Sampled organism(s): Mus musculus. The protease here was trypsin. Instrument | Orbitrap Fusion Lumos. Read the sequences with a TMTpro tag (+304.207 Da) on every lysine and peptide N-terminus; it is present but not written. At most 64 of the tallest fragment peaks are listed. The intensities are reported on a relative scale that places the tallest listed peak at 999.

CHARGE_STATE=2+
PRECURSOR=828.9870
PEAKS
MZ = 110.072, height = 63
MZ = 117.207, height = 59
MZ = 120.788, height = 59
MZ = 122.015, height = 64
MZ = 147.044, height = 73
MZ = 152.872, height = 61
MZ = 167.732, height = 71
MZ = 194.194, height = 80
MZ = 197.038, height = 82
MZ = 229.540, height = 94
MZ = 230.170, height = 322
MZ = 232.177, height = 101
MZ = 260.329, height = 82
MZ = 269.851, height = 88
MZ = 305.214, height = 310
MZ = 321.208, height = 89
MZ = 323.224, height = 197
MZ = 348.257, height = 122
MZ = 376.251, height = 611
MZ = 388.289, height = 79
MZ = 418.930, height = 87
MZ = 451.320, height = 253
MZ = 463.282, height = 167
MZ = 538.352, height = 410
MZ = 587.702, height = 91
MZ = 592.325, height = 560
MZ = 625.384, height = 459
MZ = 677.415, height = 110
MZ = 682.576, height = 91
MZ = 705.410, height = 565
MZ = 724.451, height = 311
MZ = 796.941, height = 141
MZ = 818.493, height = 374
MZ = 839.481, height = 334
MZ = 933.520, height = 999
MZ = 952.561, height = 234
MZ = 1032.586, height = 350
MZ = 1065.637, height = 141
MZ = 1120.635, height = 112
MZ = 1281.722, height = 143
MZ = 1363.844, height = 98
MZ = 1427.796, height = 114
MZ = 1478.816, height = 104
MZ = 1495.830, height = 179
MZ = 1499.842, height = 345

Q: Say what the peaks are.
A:
b6: 933.52
b1: 376.25
b4: 705.41
b3: 592.33
y3: 625.38
y2: 538.35
b5: 818.49
b7: 1032.59
y5: 839.48
y4: 724.45
intact tag: 305.21
y1: 451.32
y6: 952.56
b2: 463.28
y9: 1281.72
y7: 1065.64
a1: 348.26
a4: 677.42

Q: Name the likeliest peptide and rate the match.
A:
* ASEIIDVSSK (0.99)

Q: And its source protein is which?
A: Titin (Ttn, A2ASS6), residues 9912 to 9921.